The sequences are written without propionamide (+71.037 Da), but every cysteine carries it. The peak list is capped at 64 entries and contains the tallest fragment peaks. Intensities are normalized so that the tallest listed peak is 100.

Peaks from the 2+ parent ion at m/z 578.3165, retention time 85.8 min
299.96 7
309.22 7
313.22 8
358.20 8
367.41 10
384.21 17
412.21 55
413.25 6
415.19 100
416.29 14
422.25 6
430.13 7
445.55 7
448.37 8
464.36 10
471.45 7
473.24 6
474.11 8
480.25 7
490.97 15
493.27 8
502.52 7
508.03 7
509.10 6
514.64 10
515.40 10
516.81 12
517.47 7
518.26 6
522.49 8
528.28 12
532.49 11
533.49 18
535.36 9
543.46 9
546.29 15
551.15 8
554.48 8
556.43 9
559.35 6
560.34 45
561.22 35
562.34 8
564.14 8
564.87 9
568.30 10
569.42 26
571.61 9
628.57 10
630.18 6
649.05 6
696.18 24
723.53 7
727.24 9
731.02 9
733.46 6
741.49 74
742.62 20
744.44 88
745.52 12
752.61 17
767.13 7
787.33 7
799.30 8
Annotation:
| m/z | ion |
|---|---|
| 415.19 | y4 |
| 528.28 | y5 |
| 744.44 | y7 |
| 313.22 | b4 |
| 412.21 | b5 |
| 741.49 | b8 |
| 723.53 | b8-H2O |
| 384.21 | a5 |
| 569.42 | parent-H2O++ |
| 413.25 | b5 13C |
| 416.29 | y4 13C |
| 742.62 | b8 13C |
| 745.52 | y7 13C |
Peptide call: GIAAVTDIPLGE
How sure: 0.40
Lower-ranked matches: something unlisted - 0.60
Neutral mass: 1154.618 Da

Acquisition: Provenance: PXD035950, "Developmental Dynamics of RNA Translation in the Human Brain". Derived from Homo sapiens. The sample: material: neurons. Protein digestion was performed with trypsin. Fragmentation was carried out by CID, with LTQ Orbitrap Velos as the instrument. The fragment scans are low resolution (about ±0.5 m/z).